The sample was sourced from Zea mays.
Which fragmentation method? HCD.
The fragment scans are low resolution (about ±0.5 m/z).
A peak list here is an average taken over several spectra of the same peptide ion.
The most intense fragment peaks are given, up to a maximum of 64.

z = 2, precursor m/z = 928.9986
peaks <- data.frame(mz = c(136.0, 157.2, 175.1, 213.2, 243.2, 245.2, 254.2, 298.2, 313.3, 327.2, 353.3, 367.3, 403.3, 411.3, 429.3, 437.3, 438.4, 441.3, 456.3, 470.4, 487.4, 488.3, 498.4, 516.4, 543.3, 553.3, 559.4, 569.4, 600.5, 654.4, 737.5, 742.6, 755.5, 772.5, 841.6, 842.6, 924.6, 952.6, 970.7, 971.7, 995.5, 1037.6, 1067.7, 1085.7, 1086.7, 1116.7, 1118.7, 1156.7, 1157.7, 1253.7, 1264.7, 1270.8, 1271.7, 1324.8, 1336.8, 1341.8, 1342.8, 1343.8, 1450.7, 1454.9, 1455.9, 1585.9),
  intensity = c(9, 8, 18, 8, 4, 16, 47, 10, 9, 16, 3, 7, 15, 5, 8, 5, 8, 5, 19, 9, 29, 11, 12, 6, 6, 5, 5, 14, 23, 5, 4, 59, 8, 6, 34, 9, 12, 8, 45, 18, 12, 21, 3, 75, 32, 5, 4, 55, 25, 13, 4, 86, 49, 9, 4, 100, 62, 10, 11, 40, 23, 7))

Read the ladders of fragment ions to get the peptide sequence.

The precursor at m/z 928.9986, charge 2+, has a neutral mass of 1855.983 Da.

The y-ion series, read from the C-terminus, with a start of 19.018 (water plus a proton):
y1 175.1: +156.1 = R
y? 487.4: +312.3 = a gap consistent with R + R
y? 600.5: +113.1 = L/I
y? 742.6: +142.1 = a gap consistent with A + A
y? 841.6: +99.0 = V
y? 970.7: +129.1 = E
y? 1085.7: +115.0 = D
y? 1156.7: +71.0 = A
y? 1270.8: +114.1 = N
y? 1341.8: +71.0 = A
y? 1454.9: +113.1 = L/I
y? 1585.9: +131.0 = M
Remainder from the last y ion to MH+: 271.1 = a gap consistent with D + R

b ladder (N-terminus first), start = proton (1.007):
b? 403.3: +402.3 = a stretch that the mass alone does not identify
b? 516.4: +113.1 = L/I
b? 772.5: +256.1 = a gap consistent with K/Q + K/Q

Combined: [271.1]MLANADEV[142.1]L[312.3]R. These steps give only the mass of each gap. L stands for leucine or isoleucine, which have the same mass.

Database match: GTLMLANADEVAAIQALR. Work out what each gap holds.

Gap 271.1 -> GTL (271.153)
Gap 142.1 -> AA (142.074)
Gap 312.3 -> QAL (312.180)
Its calculated mass is 1855.983 Da, and the precursor gives 1855.983.

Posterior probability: 0.99
Explained peaks:
157.2: y1-H2O
175.1: y1
254.2: b3-H2O
403.3: b4
470.4: y4-NH3
487.4: y4
488.3: y4+i
498.4: b5-H2O
516.4: b5
543.3: y10²⁺
559.4: a6
569.4: b6-H2O
600.5: y5
654.4: y6-NH3
742.6: y7
755.5: b8-NH3
772.5: b8
841.6: y8
842.6: y8+i
952.6: y9-H2O
970.7: y9
971.7: y9+i
1067.7: y10-H2O
1085.7: y10
1086.7: y10+i
1156.7: y11
1157.7: y11+i
1253.7: y12-NH3
1270.8: y12
1271.7: y12+i
1324.8: y13-NH3
1341.8: y13
1342.8: y13+i
1454.9: y14
1455.9: y14+i
1585.9: y15